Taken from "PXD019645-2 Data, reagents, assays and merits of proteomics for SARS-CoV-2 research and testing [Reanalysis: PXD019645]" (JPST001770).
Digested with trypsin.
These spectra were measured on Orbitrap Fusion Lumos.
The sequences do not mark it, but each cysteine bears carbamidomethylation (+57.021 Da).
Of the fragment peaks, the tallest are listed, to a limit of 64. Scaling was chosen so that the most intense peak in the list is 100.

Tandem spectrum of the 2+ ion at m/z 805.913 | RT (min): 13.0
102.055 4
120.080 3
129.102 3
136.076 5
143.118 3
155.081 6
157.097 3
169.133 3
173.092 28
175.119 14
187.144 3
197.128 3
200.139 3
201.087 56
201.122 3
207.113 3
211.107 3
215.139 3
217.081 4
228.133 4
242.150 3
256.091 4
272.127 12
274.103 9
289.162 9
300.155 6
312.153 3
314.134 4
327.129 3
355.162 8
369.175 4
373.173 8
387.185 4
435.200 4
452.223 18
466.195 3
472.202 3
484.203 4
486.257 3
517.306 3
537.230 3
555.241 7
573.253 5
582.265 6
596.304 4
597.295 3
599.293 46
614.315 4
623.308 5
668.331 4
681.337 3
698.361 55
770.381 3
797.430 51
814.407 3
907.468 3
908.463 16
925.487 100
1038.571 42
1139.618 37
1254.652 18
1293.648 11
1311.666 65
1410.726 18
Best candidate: AEVGDTIQVVFYNR [near certain]
Molecular formula: C72H111N19O23
Matched intensity: 88%
Backbone bonds with an ion: 12 of 13
Annotated peaks: E immonium (102.055), F immonium (120.080), int VG-CO (129.102), Y immonium (136.076), int VG (157.097), a(2) (173.092), y(1) (175.119), int TI-CO (187.144), int TI-H2O (197.128), int QV-CO (200.139), b(2) (201.087), int TI (215.139), int DT (217.081), int QV (228.133), int IQ (242.150), int GDT-H2O (256.091), int GDT (274.103), y(2) (289.162), b(3) (300.155), int VGDT (373.173), int GDTI (387.185), y(3)-NH3 (435.200), y(3) (452.223), b(5) (472.202), b(6)-H2O (555.241), b(6) (573.253), y(4)-NH3 (582.265), y(4) (599.293), y(5)-NH3 (681.337), y(5) (698.361), y(6) (797.430), y(7)-NH3 (908.463), y(7) (925.487), y(8) (1038.571), y(9) (1139.618), y(10) (1254.652), y(11)-H2O (1293.648), y(11) (1311.666), y(12) (1410.726)